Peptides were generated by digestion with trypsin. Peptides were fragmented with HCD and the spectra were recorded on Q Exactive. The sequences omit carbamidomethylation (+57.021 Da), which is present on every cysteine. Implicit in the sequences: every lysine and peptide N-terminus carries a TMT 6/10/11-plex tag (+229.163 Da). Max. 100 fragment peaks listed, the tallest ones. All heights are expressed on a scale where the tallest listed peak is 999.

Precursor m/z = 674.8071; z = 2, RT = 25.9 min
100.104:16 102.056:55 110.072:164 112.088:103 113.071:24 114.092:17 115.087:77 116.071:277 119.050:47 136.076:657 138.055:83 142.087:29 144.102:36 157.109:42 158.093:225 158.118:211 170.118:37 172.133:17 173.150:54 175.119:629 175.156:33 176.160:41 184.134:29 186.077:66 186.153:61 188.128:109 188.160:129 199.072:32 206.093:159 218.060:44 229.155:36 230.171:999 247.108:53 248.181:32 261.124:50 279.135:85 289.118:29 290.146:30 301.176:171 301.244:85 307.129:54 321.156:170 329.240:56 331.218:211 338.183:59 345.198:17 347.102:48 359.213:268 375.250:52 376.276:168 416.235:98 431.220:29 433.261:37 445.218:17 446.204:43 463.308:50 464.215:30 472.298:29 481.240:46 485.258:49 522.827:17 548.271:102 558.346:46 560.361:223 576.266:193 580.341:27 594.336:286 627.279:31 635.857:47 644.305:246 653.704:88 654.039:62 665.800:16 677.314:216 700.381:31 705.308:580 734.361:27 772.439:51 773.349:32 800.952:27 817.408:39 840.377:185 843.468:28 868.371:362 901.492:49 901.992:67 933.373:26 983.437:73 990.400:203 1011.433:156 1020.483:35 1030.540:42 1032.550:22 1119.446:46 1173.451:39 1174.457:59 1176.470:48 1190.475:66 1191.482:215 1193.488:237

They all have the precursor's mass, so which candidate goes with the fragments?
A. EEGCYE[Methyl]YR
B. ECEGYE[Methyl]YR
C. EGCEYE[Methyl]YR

Final answer: C, EGCEYE[Methyl]YR. Number of matched b and y ions: 9 for A, 9 for B and 13 for C.

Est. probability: 90%
Labelled peaks:
  175.119 y1+
  338.183 y2+
  481.240 y3+
  644.305 y4+
  773.349 y5+
  933.373 y6+
  990.400 y7+
  359.213 b1+
  416.235 b2+
  576.266 b3+
  705.308 b4+
  868.371 b5+
  1011.433 b6+
  157.109 y1-H2O+
  158.093 y1-NH3+
  321.156 y2-NH3+
  464.215 y3-NH3+
  627.279 y4-NH3+
  331.218 a1+
  548.271 a3+
  677.314 a4+
  840.377 a5+
  983.437 a6+
  665.800 parent-H2O++
  347.102 GCE internal
  102.056 E immonium
  112.088 R-NH3 immonium
  136.076 Y immonium
  230.171 tag ion